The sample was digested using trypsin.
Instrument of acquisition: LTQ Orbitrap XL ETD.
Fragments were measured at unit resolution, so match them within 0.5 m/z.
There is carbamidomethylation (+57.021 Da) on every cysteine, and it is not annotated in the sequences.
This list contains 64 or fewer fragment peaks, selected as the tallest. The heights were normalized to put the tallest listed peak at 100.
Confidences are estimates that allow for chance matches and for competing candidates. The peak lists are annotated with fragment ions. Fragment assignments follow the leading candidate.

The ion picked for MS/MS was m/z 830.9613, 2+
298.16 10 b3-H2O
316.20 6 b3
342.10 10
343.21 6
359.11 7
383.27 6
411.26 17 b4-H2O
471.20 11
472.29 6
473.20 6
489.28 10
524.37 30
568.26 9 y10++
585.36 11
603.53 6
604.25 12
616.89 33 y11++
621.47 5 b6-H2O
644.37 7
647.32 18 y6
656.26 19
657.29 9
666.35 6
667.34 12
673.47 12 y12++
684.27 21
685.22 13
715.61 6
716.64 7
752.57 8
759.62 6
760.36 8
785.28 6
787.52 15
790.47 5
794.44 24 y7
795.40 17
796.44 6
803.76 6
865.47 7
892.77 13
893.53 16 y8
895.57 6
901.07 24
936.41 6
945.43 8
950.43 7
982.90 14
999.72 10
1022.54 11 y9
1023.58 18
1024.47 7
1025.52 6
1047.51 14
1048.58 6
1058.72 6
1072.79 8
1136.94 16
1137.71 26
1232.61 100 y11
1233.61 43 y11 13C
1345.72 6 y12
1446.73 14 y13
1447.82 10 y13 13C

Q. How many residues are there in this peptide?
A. Residue count: 15.

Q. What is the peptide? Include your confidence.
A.
#1 TITLPIEVFGELNSK | 0.99

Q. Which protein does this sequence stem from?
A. Uncharacterized protein (TCDM_08046, V5AT73), residues 64 to 78.

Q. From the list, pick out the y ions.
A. y6, y7, y8, y9, y10, y11, y12 and y13.